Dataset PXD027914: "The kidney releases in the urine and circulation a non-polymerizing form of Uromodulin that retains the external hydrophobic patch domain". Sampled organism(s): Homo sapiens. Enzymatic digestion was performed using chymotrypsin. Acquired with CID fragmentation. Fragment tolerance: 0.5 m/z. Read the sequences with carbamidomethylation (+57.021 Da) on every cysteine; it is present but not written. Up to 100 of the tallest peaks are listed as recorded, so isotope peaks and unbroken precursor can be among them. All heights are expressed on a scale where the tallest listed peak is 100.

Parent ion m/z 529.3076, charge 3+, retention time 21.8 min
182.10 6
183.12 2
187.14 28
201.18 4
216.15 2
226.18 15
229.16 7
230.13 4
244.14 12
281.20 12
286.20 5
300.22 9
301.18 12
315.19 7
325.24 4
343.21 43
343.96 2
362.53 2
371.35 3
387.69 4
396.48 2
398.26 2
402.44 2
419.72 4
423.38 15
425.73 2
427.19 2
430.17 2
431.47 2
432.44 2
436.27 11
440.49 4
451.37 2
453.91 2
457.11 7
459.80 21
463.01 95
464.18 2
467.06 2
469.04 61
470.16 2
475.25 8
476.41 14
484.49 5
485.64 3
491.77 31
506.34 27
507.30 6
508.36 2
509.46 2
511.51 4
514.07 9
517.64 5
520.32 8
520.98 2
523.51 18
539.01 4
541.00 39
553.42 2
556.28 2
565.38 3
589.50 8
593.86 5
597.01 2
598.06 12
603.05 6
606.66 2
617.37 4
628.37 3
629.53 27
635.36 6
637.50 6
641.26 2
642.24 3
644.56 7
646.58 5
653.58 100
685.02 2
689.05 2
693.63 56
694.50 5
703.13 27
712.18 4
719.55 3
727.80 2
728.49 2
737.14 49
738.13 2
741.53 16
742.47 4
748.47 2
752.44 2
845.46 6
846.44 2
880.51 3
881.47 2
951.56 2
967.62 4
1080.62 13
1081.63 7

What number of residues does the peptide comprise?
14 residues in total.

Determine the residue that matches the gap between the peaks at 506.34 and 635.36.
Peak-to-peak difference 129.02; matches glutamate (E), residue mass 129.04.

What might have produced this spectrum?
1. ISKARGQPLEPKVY [confident]

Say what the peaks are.
182.10 [y1]; 201.18 [b2]; 281.20 [y2]; 301.18 [a3]; 371.35 [b7 2+]; 423.38 [y7 2+]; 436.27 [b12 3+]; 463.01 [y12 3+]; 469.04 [b13 3+]; 476.41 [b9 2+]; 491.77 [y13 3+]; 506.34 [y4]; 507.30 [y4 13C]; 523.51 [parent-H2O 3+]; 541.00 [b10 2+]; 589.50 [b11 2+]; 593.86 [y10 2+]; 617.37 [y5-H2O]; 629.53 [y11 2+]; 635.36 [y5]; 653.58 [b12 2+]; 693.63 [y12 2+]; 703.13 [b13 2+]; 737.14 [y13 2+]; 741.53 [b7]; 742.47 [b7 13C]; 845.46 [y7]; 846.44 [y7 13C]; 1080.62 [b10]; 1081.63 [b10 13C]

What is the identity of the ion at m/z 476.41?
The signal at m/z 476.41 is annotated b9 2+: the first 9 residues (ISKARGQPL), charge 2+.

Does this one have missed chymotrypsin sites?
Yes; the enzyme missed 1, after L9.

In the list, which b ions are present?
b2, b7, b9, b10, b11, b12 and b13.

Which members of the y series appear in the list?
y1, y2, y4, y5, y7, y10, y11, y12 and y13.